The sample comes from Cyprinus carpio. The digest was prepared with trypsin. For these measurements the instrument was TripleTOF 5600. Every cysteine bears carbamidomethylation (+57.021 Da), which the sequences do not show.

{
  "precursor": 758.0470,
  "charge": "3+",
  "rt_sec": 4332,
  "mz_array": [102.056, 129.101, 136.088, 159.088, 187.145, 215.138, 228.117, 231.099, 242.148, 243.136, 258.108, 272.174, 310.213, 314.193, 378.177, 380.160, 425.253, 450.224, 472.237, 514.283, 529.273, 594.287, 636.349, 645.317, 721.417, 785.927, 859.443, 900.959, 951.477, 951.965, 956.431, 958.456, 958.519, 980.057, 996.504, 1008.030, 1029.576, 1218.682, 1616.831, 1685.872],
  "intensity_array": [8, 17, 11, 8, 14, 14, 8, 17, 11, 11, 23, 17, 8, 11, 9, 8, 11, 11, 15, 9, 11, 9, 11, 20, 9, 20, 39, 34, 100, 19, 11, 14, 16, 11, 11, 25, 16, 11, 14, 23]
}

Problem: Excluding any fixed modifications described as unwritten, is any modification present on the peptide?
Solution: No, nothing to report.

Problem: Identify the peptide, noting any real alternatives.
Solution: AGELTDDEVERVVTIMQNPR
Match confidence: 0.99

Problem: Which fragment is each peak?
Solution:
mz,ion
951.477,y16 2+
859.443,y7
900.959,y15 2+
1008.030,y17 2+
1685.872,y14
258.108,b3
645.317,y5
785.927,y13 2+
272.174,y2
958.519,y8
472.237,b5
243.136,internal EL
721.417,y12 2+
514.283,y4
102.056,imm. E

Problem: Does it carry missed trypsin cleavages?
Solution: After R11; 1 in total.

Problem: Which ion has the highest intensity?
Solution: The ion at m/z 951.477 is y16 2+, corresponding to the last 16 residues (TDDEVERVVTIMQNPR), charge 2+.